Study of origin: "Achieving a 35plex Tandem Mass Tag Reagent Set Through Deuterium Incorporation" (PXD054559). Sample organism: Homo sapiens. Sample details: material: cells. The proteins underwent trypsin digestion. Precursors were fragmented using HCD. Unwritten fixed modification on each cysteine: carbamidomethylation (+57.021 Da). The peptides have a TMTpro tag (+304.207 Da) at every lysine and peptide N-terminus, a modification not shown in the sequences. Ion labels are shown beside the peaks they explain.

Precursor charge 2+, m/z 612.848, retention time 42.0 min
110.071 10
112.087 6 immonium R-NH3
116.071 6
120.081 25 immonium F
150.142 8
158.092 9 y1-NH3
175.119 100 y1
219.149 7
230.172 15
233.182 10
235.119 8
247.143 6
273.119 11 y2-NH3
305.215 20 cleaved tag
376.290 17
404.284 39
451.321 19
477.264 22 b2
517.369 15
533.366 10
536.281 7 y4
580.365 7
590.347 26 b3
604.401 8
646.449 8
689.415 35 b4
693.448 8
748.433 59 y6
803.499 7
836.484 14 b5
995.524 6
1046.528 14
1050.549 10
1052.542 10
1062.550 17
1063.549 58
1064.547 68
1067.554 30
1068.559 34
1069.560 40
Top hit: GDIVFVDR
Confidence in the match: 99%
Competing matches: -
Modified residues: only the fixed ones; Molecular formula: C49[13C]7H90N12[15N]2O16; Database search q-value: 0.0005; Protein: Serine palmitoyltransferase 1 (SPTLC1, O15269); Protein positions: 182-189; Taxon: Homo sapiens; Precursor neutral mass: 1223.681 Da; Stretches of unproven order: G1-D2, V6-D7